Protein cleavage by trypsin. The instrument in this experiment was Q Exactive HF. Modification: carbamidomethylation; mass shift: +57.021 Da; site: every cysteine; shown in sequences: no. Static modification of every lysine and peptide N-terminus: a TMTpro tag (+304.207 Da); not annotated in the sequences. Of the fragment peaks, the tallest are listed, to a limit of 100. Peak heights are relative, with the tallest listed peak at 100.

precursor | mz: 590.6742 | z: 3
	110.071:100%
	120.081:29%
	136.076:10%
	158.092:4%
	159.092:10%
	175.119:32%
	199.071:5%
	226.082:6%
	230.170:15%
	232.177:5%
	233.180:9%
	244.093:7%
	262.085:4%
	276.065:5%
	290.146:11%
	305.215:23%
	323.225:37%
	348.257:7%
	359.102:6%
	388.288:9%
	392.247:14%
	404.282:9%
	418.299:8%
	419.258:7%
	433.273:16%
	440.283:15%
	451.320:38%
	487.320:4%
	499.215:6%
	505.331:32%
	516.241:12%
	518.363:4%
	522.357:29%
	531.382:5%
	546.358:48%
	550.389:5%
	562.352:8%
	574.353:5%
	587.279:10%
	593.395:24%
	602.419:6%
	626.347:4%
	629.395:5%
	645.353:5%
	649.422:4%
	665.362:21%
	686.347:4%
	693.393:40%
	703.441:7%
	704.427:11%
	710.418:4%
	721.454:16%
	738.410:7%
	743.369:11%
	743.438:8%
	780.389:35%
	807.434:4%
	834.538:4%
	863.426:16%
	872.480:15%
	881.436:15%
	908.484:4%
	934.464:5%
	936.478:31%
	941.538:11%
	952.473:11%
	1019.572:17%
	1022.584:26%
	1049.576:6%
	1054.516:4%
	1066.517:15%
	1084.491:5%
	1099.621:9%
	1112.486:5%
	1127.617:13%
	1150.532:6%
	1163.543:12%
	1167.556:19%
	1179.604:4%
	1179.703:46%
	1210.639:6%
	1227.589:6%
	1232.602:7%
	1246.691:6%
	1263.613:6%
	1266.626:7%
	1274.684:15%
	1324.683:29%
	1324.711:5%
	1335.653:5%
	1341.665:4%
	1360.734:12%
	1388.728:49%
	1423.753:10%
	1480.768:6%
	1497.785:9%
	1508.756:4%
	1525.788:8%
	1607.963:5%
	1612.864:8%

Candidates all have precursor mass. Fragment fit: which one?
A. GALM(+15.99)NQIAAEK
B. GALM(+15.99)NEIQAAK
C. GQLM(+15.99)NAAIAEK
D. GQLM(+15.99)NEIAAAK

Result: B, GALM(+15.99)NEIQAAK.

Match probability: 99%
Annotation:
y1 451.320
y2 522.357
y3 593.395
y4 721.454
y5 834.538
b2 433.273
b3 546.358
b4 693.393
b5 807.434
b6 936.478
y2-17 505.331
y4-18 703.441
y4-17 704.427
b4-64 629.395
b5-64 743.438
b6-64 872.480
a3 518.363
a6 908.484
whole tag 305.215